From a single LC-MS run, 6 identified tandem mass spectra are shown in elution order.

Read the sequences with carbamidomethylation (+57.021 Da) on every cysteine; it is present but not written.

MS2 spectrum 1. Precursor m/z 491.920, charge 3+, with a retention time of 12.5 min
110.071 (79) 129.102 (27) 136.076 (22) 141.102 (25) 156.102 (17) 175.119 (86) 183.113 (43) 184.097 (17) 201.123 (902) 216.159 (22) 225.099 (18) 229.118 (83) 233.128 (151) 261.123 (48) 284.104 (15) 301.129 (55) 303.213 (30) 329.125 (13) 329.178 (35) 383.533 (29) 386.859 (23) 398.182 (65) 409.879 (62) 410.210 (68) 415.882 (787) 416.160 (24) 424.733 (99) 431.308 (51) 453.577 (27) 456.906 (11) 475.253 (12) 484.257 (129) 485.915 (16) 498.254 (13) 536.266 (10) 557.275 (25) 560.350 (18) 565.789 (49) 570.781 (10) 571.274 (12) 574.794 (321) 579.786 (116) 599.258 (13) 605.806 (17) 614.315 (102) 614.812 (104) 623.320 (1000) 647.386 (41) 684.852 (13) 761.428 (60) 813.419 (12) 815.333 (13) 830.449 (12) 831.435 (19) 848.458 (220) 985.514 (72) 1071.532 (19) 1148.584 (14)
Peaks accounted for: 175.119 (y1 +R) | 303.213 (y2 +K) | 431.308 (y3 +K) | 216.159 (y3++) | 560.350 (y4 +E) | 647.386 (y5 +S) | 761.428 (y6 +N) | 848.458 (y7 +S) | 424.733 (y7++) | 985.514 (y8 +H) | 1148.584 (y9 +Y) | 574.794 (y9++) | 383.533 (y9+++) | 623.320 (y10++ +P) | 415.882 (y10+++) | 453.577 (y11+++ +L) | 229.118 (b2 +DL) | 830.449 (y7-H2O) | 831.435 (y7-NH3) | 484.257 (y8-H2O++) | 565.789 (y9-H2O++) | 614.315 (y10-H2O++) | 614.812 (y10-NH3++) | 201.123 (a2) | 485.915 (prec-H2O+++) | 225.099 (int. HS) | 233.128 (int. PY-CO) | 261.123 (int. PY) | 301.129 (int. YH) | 398.182 (int. PYH) | 599.258 (int. PYHSN) | 110.071 (immonium H) | 136.076 (immonium Y)
Best hit: DLPYHSNSEKKR - high, 99%
Observed mass: 1472.738 Da

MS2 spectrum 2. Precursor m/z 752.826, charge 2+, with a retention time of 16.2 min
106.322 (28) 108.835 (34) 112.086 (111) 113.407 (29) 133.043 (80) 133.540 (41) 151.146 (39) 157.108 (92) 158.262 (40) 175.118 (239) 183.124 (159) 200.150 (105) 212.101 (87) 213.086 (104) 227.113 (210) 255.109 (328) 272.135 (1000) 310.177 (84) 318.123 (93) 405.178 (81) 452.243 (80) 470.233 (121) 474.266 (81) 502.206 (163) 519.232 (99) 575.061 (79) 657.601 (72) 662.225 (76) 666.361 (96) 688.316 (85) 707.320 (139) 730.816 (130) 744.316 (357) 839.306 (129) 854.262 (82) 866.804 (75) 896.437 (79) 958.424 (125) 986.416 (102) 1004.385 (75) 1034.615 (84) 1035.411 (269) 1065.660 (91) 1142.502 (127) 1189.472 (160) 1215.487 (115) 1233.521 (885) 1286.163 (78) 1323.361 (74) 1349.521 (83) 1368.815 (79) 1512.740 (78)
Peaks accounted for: 175.118 (y1 +R) | 519.232 (y4 +PSC) | 839.306 (y6 +CC) | 1035.411 (y8 +PV) | 1233.521 (y10 +PT) | 272.135 (b2 +RD) | 470.233 (b4 +PT) | 666.361 (b6 +PV) | 986.416 (b8 +CC) | 157.108 (y1-H2O) | 318.123 (y2-NH3) | 502.206 (y4-NH3) | 1215.487 (y10-H2O) | 255.109 (b2-NH3) | 405.178 (b7-NH3++) | 958.424 (a8) | 744.316 (prec-NH3++) | 213.086 (int. DP) | 112.086 (immonium R-NH3) | 133.043 (immonium C(cam))
Best hit: RDPTPVCCPSCR - fairly high, 90%
Observed mass: 1503.637 Da

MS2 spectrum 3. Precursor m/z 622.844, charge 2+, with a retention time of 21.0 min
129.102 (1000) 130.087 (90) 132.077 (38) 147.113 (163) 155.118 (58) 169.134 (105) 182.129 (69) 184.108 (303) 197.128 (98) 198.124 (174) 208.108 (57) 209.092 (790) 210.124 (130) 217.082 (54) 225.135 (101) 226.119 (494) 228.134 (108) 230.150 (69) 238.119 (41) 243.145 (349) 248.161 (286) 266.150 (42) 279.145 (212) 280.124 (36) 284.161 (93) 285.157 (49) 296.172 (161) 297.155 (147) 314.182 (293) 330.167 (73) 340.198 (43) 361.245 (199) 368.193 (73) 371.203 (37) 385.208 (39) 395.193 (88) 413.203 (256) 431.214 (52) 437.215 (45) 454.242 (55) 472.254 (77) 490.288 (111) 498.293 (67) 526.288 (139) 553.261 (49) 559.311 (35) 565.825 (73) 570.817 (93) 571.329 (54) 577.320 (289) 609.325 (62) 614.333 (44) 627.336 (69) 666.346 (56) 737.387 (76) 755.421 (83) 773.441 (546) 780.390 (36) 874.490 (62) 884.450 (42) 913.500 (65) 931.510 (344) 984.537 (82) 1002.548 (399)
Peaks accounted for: 147.113 (y1 +K) | 248.161 (y2 +T) | 361.245 (y3 +L) | 490.288 (y4 +E) | 577.320 (y5 +S) | 773.441 (y7 +PV) | 874.490 (y8 +T) | 931.510 (y9 +G) | 1002.548 (y10 +A) | 565.825 (y11++ +K) | 243.145 (b2 +NK) | 314.182 (b3 +A) | 371.203 (b4 +G) | 472.254 (b5 +T) | 285.157 (b6++ +P) | 884.450 (b9 +VSE) | 129.102 (y1-H2O) | 130.087 (y1-NH3) | 230.150 (y2-H2O) | 559.311 (y5-H2O) | 913.500 (y9-H2O) | 984.537 (y10-H2O) | 225.135 (b2-H2O) | 226.119 (b2-NH3) | 296.172 (b3-H2O) | 297.155 (b3-NH3) | 454.242 (b5-H2O) | 614.333 (prec-NH3++) | 169.134 (int. PV-CO) | 197.128 (int. PV) | 217.082 (int. SE) | 266.150 (int. PVS-H2O) | 284.161 (int. PVS) | 330.167 (int. SEL) | 385.208 (int. TPVS) | 413.203 (int. PVSE) | 431.214 (int. SELT) | 526.288 (int. PVSEL) | 627.336 (int. PVSELT)
Best hit: NKAGTPVSELTK - high, 99%
Observed mass: 1243.673 Da

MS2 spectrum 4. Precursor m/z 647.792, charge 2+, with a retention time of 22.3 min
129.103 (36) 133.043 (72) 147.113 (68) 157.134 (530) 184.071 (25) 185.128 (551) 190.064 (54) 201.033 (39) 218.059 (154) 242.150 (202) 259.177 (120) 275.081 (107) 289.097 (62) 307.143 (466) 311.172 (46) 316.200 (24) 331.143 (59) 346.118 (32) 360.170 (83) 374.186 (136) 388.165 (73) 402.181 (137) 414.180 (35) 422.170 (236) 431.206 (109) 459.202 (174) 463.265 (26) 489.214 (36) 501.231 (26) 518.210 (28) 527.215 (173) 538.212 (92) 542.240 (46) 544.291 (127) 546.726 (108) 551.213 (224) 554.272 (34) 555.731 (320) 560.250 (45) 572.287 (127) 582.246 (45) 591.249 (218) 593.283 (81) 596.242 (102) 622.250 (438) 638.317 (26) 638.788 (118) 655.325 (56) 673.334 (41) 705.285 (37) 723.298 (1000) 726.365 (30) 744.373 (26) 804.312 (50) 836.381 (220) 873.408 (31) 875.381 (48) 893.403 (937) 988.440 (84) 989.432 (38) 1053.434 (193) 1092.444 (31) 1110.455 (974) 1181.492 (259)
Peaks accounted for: 147.113 (y1 +K) | 307.143 (y2 +C) | 422.170 (y3 +D) | 551.213 (y4 +E) | 622.250 (y5 +A) | 723.298 (y6 +T) | 836.381 (y7 +L) | 893.403 (y8 +G) | 1053.434 (y9 +C) | 527.215 (y9++) | 1110.455 (y10 +G) | 555.731 (y10++) | 1181.492 (y11 +A) | 591.249 (y11++) | 185.128 (b2 +LA) | 242.150 (b3 +G) | 402.181 (b4 +C) | 459.202 (b5 +G) | 572.287 (b6 +L) | 673.334 (b7 +T) | 744.373 (b8 +A) | 873.408 (b9 +E) | 988.440 (b10 +D) | 129.103 (y1-H2O) | 705.285 (y6-H2O) | 518.210 (y9-H2O++) | 1092.444 (y10-H2O) | 546.726 (y10-H2O++) | 582.246 (y11-H2O++) | 554.272 (b6-H2O) | 655.325 (b7-H2O) | 726.365 (b8-H2O) | 157.134 (a2) | 374.186 (a4) | 431.206 (a5) | 544.291 (a6) | 638.788 (prec-H2O++) | 190.064 (int. GC-CO) | 218.059 (int. GC) | 275.081 (int. GCG) | 289.097 (int. AGC) | 331.143 (int. CGL) | 346.118 (int. AGCG) | 388.165 (int. GCGL) | 133.043 (immonium C(cam))
Best hit: LAGCGLTAEDCK - high, 99%
Observed mass: 1293.569 Da

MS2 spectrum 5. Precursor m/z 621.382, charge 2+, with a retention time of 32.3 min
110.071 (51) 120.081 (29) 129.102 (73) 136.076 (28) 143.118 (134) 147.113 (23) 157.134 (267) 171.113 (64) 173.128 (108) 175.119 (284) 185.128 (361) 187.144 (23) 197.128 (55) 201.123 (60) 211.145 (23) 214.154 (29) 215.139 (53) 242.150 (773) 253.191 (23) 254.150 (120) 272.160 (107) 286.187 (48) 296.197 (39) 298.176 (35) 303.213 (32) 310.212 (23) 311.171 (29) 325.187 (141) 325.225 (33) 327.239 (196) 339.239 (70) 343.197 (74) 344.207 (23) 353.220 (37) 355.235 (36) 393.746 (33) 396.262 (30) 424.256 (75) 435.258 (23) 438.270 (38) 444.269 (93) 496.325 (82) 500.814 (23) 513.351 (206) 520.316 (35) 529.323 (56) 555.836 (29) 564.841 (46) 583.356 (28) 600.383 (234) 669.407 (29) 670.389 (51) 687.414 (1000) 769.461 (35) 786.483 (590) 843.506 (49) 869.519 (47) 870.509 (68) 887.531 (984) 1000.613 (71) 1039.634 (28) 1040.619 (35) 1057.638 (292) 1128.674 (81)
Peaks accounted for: 175.119 (y1 +R) | 303.213 (y2 +K) | 513.351 (y4 +PL) | 600.383 (y5 +S) | 687.414 (y6 +S) | 344.207 (y6++) | 786.483 (y7 +V) | 393.746 (y7++) | 887.531 (y8 +T) | 444.269 (y8++) | 1000.613 (y9 +L) | 500.814 (y9++) | 1057.638 (y10 +G) | 529.323 (y10++) | 1128.674 (y11 +A) | 564.841 (y11++) | 185.128 (b2 +LA) | 242.150 (b3 +G) | 355.235 (b4 +L) | 286.187 (y2-NH3) | 496.325 (y4-NH3) | 583.356 (y5-NH3) | 669.407 (y6-H2O) | 670.389 (y6-NH3) | 769.461 (y7-NH3) | 869.519 (y8-H2O) | 870.509 (y8-NH3) | 1039.634 (y10-H2O) | 1040.619 (y10-NH3) | 520.316 (y10-H2O++) | 555.836 (y11-H2O++) | 438.270 (b5-H2O) | 157.134 (a2) | 214.154 (a3) | 327.239 (a4) | 143.118 (int. GL-CO) | 171.113 (int. GL) | 173.128 (int. TV-CO) | 187.144 (int. LT-CO) | 197.128 (int. LT-H2O) | 201.123 (int. TV) | 211.145 (int. PL) | 215.139 (int. LT) | 254.150 (int. GLT-H2O) | 272.160 (int. GLT) | 298.176 (int. SPL) | 339.239 (int. PLK) | 343.197 (int. AGLT)
Best hit: LAGLTVSSPLKR - high, 99%
Observed mass: 1240.749 Da

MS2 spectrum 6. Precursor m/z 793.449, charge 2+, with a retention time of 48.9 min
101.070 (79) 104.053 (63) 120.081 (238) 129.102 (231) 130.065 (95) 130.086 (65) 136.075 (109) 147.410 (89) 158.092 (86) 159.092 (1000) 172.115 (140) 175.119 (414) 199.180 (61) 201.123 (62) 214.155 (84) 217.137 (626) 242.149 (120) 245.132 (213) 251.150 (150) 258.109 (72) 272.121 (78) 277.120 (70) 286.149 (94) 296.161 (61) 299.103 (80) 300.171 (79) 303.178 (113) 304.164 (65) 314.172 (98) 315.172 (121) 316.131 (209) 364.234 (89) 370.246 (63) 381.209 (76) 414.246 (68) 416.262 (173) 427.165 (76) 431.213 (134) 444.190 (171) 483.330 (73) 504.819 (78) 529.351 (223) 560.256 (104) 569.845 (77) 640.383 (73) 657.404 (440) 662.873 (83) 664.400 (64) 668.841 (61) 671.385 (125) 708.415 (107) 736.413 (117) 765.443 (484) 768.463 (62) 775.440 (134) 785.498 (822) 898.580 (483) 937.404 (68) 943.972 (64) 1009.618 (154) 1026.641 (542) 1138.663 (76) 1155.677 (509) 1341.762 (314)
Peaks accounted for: 175.119 (y1 +R) | 303.178 (y2 +Q) | 416.262 (y3 +I) | 529.351 (y4 +I) | 657.404 (y5 +Q) | 785.498 (y6 +K) | 898.580 (y7 +I) | 1026.641 (y8 +Q) | 1155.677 (y9 +E) | 1341.762 (y10 +W) | 671.385 (y10++) | 245.132 (b2 +ML) | 431.213 (b3 +W) | 560.256 (b4 +E) | 158.092 (y1-NH3) | 286.149 (y2-NH3) | 640.383 (y5-NH3) | 768.463 (y6-NH3) | 1009.618 (y8-NH3) | 1138.663 (y9-NH3) | 662.873 (y10-NH3++) | 217.137 (a2) | 214.155 (int. QI-CO) | 242.149 (int. QI) | 258.109 (int. EQ) | 300.171 (int. LW) | 316.131 (int. WE) | 370.246 (int. QIK) | 444.190 (int. WEQ) | 483.330 (int. IKQI) | 101.070 (immonium Q) | 104.053 (immonium M) | 159.092 (immonium W)
Best hit: MLWEQIKQIIQR - high, 99%
Observed mass: 1584.883 Da

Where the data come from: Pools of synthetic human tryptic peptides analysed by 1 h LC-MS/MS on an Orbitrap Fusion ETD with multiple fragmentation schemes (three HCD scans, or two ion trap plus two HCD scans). Experimental condition: run type: standard. Fragmentation | HCD. No biological sample was used; the peptides were synthesised.